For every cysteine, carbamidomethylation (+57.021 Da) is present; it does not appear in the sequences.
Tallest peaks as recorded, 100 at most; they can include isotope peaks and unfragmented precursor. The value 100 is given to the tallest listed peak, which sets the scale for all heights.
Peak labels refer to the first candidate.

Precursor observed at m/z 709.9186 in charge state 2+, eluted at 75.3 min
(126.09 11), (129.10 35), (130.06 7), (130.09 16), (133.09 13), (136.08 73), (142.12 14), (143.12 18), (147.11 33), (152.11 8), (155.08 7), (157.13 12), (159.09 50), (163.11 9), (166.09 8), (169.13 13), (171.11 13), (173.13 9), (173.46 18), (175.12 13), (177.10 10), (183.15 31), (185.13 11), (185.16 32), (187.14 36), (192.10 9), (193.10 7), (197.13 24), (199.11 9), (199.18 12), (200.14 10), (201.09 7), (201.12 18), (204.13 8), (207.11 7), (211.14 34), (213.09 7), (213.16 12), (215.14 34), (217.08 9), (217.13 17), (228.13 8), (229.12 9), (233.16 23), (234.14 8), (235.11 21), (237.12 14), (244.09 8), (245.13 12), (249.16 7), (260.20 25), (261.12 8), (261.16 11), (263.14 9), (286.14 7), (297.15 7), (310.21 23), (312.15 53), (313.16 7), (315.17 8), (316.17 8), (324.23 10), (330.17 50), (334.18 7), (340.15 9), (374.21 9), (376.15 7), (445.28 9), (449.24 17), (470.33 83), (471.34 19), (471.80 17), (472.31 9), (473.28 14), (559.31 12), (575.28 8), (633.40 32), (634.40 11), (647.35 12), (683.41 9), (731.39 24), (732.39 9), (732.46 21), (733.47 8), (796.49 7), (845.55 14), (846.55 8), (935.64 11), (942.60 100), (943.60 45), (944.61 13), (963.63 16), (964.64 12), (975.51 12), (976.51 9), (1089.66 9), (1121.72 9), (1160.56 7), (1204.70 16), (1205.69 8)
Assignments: 147.11 [y1] | 260.20 [y2] | 470.33 [y4] | 633.40 [y5] | 732.46 [y6] | 845.55 [y7] | 942.60 [y8] | 471.80 [y8++] | 1089.66 [y9] | 1204.70 [y10] | 215.14 [b2] | 330.17 [b3] | 129.10 [y1-H2O] | 130.09 [y1-NH3] | 197.13 [b2-H2O] | 312.15 [b3-H2O] | 187.14 [a2] | 310.21 [internal PLV] | 324.23 [internal PIL] | 374.21 [internal YPI] | 473.28 [internal PLVY] | 683.41 [internal PLVYPI] | 136.08 [Imm-Y] | 313.16 [b3-H2O isotope] | 471.34 [y4 isotope] | 472.31 [y8++ isotope] | 634.40 [y5 isotope] | 733.47 [y6 isotope] | 846.55 [y7 isotope] | 943.60 [y8 isotope] | 944.61 [y8 2nd isotope] | 1205.69 [y10 isotope]
Top candidate: LTDFPLVYPILK - secure
Error: +0.4 ppm
Cleavages seen: 9 of 11

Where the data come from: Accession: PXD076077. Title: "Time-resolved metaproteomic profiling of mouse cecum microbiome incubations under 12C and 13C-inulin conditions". The protein sample was treated with trypsin for digestion. The spectra come from Orbitrap Fusion, and fragmentation was by HCD.